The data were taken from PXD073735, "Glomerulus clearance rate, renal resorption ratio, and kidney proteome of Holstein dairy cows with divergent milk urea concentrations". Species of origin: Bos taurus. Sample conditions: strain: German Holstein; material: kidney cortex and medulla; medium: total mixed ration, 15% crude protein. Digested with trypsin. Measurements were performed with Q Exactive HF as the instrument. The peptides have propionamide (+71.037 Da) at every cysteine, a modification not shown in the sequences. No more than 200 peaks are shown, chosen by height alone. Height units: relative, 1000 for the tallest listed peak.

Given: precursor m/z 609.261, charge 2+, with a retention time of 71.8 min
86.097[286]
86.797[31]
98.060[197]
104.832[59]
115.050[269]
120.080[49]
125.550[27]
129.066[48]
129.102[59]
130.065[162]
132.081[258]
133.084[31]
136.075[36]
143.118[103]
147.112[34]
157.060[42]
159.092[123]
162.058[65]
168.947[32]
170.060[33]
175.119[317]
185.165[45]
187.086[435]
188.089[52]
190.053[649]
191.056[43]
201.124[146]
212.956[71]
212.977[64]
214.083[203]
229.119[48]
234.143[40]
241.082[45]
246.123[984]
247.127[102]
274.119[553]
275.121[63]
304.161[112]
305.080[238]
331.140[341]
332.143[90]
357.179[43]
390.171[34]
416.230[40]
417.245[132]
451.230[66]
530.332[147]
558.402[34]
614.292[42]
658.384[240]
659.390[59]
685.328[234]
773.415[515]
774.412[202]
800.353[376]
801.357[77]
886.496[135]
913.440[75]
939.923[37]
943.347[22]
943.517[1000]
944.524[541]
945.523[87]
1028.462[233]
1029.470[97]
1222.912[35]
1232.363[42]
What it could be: {"(ac)-M(ox)DIDAYFER": 0.99}
PTMs: acetylation on the N-terminus and oxidation on M1 | Formula: C53H76N12O19S | Share of listed intensity explained: 28% | Backbone bonds with an ion: 8 of 8 | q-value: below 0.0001 | Protein match: Arylamine N-acetyltransferase 1 (NAT1, Q1JPA6) | Protein positions: 1-9 | Taxon: Bos taurus | Observed mass: 1216.507 Da | Order not fixed by the main ion series: none
Fragment annotation: 190.053 b1+, 800.353 y6+, 175.119 y1+, 86.097 imm. L/I, 305.080 b2+, 685.328 y5+, 1028.462 y8+, 304.161 y2+, 1029.470 y8+ M+1, 801.357 y6+ M+1, 913.440 y7+, 451.230 y3+, 162.058 a1+, 120.080 imm. F, 241.082 b2-CH4SO+, 191.056 b1+ M+1, 614.292 y4+, 136.075 imm. Y, 390.171 a3+
Apparently also in the isolation window: SWGIDQIIER, charge 2, m/z 608.82; its peaks: 274.119 b2+, 331.140 b3+, 417.245 y3+, 530.332 y4+, 658.384 y5+, 773.415 y6+, 886.496 y7+, 943.517 y8+